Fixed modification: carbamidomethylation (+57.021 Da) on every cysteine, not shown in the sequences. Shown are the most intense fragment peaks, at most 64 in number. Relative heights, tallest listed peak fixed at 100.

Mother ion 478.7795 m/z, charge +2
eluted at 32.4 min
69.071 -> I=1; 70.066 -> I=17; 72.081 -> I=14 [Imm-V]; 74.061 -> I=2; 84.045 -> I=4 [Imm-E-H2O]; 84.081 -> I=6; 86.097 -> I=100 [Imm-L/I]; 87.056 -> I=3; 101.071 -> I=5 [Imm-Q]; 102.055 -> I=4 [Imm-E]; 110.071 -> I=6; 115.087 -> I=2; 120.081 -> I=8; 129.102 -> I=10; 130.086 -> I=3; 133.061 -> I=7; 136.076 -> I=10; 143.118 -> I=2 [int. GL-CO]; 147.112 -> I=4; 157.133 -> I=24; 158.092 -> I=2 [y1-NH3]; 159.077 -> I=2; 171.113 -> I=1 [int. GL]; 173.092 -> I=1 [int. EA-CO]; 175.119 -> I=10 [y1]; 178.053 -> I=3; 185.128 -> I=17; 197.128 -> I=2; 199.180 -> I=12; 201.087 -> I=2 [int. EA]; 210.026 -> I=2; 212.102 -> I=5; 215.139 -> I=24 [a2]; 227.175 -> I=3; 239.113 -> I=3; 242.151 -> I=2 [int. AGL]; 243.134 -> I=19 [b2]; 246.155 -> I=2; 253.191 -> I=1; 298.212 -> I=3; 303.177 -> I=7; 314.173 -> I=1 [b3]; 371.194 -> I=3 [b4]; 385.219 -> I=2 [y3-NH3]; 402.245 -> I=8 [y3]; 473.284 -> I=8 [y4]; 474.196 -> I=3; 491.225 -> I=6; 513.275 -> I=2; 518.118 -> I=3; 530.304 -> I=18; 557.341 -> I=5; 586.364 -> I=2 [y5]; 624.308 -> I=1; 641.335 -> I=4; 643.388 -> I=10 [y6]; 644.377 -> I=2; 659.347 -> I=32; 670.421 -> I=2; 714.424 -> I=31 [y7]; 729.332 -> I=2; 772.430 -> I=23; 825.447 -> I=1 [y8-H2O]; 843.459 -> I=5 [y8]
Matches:
  LEAGLAQVR, probability 0.98
Modified residues: none | Mass error: -0.7 ppm | Share of listed intensity explained: 49% | Backbone bonds with an ion: 7 of 8 | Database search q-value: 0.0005 | Species: Amycolatopsis mediterranei | Precursor neutral mass: 955.544 Da
Probable second peptide in the scan: ALIEQVGAR (2+, m/z 478.78): 185.128 b2, 246.155 y2, 298.212 b3, 303.177 y3, 530.304 y5, 659.347 y6, 772.430 y7

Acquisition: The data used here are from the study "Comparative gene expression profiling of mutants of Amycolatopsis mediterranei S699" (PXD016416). The sample analysed here came from Amycolatopsis mediterranei S699. Experimental condition: material: cells. Protein cleavage by trypsin. Mass spectrometer used: Q Exactive.